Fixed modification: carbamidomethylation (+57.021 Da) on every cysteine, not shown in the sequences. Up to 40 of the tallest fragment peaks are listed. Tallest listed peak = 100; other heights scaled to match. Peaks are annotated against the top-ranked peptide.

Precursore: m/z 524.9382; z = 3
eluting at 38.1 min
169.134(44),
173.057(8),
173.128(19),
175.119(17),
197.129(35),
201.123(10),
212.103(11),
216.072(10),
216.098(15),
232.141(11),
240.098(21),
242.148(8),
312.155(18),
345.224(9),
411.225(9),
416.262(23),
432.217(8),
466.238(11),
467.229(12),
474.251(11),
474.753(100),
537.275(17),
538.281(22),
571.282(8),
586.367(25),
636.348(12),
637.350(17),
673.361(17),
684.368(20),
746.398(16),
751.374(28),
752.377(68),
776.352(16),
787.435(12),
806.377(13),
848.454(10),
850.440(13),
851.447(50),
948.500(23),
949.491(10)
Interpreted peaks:
175.119: y1
432.217: y4
466.238: b4-H2O
467.229: b4-NH3
571.282: b5
684.368: b6
776.352: y8
Plausible peptides:
* RPETSLLGGTEAGER	0.90
Modified residues: none; Chemical formula: C64H109N21O25; Calculated mass: 1571.7903 Da; Precursor mass error: +1.5 ppm; Share of listed intensity explained: 11%; Backbone bonds with an ion: 5 of 14; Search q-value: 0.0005; Taxon: Bos taurus
Likely interfering peptide: VPVDVAYQR [z=2] - b2 197.129, b4 411.225, y4 537.275, y5 636.348, y6 751.374, y7 850.440

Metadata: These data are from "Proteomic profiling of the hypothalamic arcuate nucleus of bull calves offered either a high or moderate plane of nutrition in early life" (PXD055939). Taxonomy: Bos taurus. The sample: material: hypothalamic arcuate nucleus. Cleaved with trypsin. Peptides were fragmented with HCD and the spectra were recorded on Q Exactive HF.